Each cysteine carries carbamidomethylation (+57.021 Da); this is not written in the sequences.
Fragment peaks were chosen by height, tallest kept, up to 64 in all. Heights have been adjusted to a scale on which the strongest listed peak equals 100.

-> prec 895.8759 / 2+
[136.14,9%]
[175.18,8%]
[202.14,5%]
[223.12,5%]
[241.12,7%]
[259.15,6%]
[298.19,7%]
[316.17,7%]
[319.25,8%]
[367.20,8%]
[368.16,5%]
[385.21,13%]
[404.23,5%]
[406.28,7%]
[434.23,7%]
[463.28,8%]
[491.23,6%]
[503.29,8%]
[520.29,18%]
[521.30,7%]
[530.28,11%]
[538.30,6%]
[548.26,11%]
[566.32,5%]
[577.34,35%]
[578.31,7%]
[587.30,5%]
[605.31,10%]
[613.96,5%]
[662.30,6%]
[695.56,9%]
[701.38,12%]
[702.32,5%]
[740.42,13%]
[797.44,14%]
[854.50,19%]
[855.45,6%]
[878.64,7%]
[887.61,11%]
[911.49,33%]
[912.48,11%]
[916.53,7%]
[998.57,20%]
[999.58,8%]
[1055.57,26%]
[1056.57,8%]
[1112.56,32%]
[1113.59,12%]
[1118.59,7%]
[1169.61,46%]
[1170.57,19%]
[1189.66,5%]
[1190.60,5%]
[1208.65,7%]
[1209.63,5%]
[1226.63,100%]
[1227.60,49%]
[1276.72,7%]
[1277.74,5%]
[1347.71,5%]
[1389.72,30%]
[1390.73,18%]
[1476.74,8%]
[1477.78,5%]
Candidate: EEGQASASDGSAPEAGGDR
Estimated confidence: 0.90
Modifications: none; Chemical formula: C68H107N23O34; Precursor mass error: +1.2 ppm; Share of listed intensity explained: 20%; Taxon: Toxoplasma gondii; Precursor neutral mass: 1789.737 Da
What each peak is:
ion	m/z
y_1	175.18
y_4	404.23
y_7	701.38
y_10	916.53
y_12	1118.59
y_13	1189.66
y_14	1276.72
y_15	1347.71
b_2	259.15
b_3	316.17
y_6-NH3	587.30
b_2-H2O	241.12
b_3-H2O	298.19
b_13-H2O	1169.61
y_7 13C	702.32
b_13-H2O 13C	1170.57
y_14 13C	1277.74

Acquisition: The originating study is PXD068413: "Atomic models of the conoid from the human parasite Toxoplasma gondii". Species: Toxoplasma gondii. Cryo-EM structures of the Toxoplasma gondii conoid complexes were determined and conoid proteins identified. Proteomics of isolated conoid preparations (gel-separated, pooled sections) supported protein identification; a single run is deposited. Proteolysis: trypsin. The instrument used was Orbitrap Eclipse. Fragment m/z values are accurate only to about 0.5.